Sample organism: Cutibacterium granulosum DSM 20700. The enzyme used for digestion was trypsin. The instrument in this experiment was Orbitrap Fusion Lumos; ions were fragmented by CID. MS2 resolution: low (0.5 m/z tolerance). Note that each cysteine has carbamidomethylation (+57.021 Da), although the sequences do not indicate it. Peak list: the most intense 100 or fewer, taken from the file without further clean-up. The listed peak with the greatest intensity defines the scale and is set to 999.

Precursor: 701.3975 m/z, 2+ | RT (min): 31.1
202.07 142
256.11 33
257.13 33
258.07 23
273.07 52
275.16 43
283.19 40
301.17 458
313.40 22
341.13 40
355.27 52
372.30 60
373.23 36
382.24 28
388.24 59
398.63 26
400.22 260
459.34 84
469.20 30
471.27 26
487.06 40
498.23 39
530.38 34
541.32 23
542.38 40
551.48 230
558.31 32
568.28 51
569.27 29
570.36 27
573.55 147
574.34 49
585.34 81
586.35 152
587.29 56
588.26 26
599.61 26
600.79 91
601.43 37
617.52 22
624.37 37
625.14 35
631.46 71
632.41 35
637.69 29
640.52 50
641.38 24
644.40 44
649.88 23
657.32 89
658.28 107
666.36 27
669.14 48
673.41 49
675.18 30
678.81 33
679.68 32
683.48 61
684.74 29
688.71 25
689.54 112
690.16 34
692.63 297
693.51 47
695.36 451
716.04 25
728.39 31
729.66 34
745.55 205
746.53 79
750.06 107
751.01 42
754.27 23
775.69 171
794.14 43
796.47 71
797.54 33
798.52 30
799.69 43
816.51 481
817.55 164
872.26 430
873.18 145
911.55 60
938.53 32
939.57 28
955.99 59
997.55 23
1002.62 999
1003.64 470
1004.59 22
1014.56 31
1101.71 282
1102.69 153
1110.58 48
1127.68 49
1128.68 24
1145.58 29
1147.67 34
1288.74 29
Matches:
- SNVVWANTAALKK (confident)
Calculated monoisotopic mass: 1400.7776 Da; Matched intensity: 66%; Order not fixed by the main ion series: none
Annotation: 1002.62 y9; 816.51 y8; 1003.64 y9+i; 301.17 b3; 872.26 b8; 692.63 precursor-H2O(2+); 1101.71 y10; 400.22 b4; 551.48 y10(2+); 745.55 y7; 817.55 y8+i; 1102.69 y10+i; 586.35 b5; 873.18 b8+i; 202.07 b2; 658.28 y12(2+); 600.79 y11(2+); 657.32 b6; 459.34 y4; 746.53 y7+i; 631.46 y6; 372.30 a4; 388.24 y3; 587.29 b5+i; 568.28 b5-H2O; 1127.68 b11; 1110.58 b11-NH3; 275.16 y2; 283.19 b3-H2O; 632.41 y6+i; 530.38 y5; 558.31 a5; 1014.56 b10; 382.24 b4-H2O; 1128.68 b11+i; 754.27 b7-NH3; 997.55 b10-NH3